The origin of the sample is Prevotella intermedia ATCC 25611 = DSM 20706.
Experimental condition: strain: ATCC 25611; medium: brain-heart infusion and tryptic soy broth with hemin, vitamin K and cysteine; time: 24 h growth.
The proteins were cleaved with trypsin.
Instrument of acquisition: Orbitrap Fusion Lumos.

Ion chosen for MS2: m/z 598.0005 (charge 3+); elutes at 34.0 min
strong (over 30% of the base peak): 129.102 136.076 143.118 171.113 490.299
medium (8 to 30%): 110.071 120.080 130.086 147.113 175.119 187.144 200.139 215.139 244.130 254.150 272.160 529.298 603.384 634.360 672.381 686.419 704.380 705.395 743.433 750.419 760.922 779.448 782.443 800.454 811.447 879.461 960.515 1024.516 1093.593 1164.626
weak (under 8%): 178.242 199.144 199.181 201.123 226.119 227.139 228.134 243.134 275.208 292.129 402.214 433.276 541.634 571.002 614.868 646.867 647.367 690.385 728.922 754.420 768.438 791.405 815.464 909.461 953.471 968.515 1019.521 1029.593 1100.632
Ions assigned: y(1) +K 147.113; y(2) +K 275.208; y(4) +SA 433.276; y(5) +G 490.299; y(6) +L 603.384; y(7) +M(ox) 750.419; y(8) +E 879.461; y(10) +TL 1093.593; y(11) +A 1164.626; y(12)(2+) +K 646.867; y(13)(2+) +D 704.380; y(14)(2+) +L 760.922; y(15)(2+) +T 811.447; b(2) +GL 171.113; b(3) +T 272.160; b(8) 800.454; y(1)-H2O 129.102; y(1)-NH3 130.086; y(7)-CH4SO 686.419; y(8)-CH4SO 815.464; y(10)-CH4SO 1029.593; y(11)-CH4SO 1100.632; y(12)-CH4SO(2+) 614.868; y(13)-CH4SO(2+) 672.381; y(14)-CH4SO(2+) 728.922; y(15)-CH4SO(2+) 779.448; b(3)-H2O 254.150; b(8)-H2O 782.443; a(2) 143.118; internal-LT-CO 187.144; internal-KA 200.139; internal-LT 215.139; internal-LE 243.134; internal-DK 244.130; y(12)(2+)+i 647.367
Possible identities:
1. GLTLDKATLEM(ox)LGSAKK (confidence 0.99)
Modified residues: oxidation on M11
Molecular formula: C77H138N20O26S
Error: -0.8 ppm
Bond coverage: 14 of 16
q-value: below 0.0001
Precursor neutral mass: 1790.980 Da
Residues the ladder does not order: G1-L2, S14-A15